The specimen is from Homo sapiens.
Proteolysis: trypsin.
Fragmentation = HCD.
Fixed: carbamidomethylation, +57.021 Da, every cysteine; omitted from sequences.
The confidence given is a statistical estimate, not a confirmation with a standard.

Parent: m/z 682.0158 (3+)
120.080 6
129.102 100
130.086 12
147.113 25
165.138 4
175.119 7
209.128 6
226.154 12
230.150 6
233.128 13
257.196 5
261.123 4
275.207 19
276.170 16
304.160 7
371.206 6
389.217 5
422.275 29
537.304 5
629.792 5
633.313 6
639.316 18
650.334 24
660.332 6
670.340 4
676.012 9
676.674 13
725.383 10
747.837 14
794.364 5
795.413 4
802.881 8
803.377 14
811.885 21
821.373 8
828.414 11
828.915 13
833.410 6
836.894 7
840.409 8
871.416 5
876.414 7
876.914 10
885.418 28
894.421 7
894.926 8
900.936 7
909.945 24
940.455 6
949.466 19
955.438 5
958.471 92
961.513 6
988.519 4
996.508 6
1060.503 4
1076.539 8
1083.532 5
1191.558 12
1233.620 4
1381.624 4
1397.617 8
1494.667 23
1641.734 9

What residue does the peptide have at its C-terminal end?
K = lysine.

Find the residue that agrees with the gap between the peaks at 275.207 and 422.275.
The two peaks differ by 147.068; this matches phenylalanine (F), residue mass 147.068.

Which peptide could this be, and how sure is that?
KPYSSRLEKDDSTDFKK [very high]

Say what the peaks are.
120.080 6 imm F
129.102 100 y1-18
130.086 12 y1-17
147.113 25 y1
165.138 4 unassigned
175.119 7 unassigned
209.128 6 b2-17
226.154 12 b2
230.150 6 unassigned
233.128 13 PY-28 internal
257.196 5 y2-18
261.123 4 PY internal
275.207 19 y2
276.170 16 FK internal
304.160 7 unassigned
371.206 6 b3-18
389.217 5 b3
422.275 29 y3
537.304 5 y4
629.792 5 unassigned
633.313 6 unassigned
639.316 18 y16^3
650.334 24 unassigned
660.332 6 b11^2
670.340 4 unassigned
676.012 9 prec-18^3
676.674 13 unassigned
725.383 10 y6
747.837 14 unassigned
794.364 5 unassigned
795.413 4 unassigned
802.881 8 b14-18^2
803.377 14 b14-17^2
811.885 21 b14^2
821.373 8 unassigned
828.414 11 y14^2
828.915 13 y14^2+i
833.410 6 unassigned
836.894 7 unassigned
840.409 8 y7
871.416 5 unassigned
876.414 7 b15-18^2
876.914 10 b15-17^2
885.418 28 b15^2
894.421 7 unassigned
894.926 8 unassigned
900.936 7 y15-18^2
909.945 24 y15^2
940.455 6 b16-18^2
949.466 19 b16^2
955.438 5 y8
958.471 92 y16^2
961.513 6 b8
988.519 4 unassigned
996.508 6 unassigned
1060.503 4 unassigned
1076.539 8 unassigned
1083.532 5 y9
1191.558 12 unassigned
1233.620 4 unassigned
1381.624 4 unassigned
1397.617 8 unassigned
1494.667 23 unassigned
1641.734 9 unassigned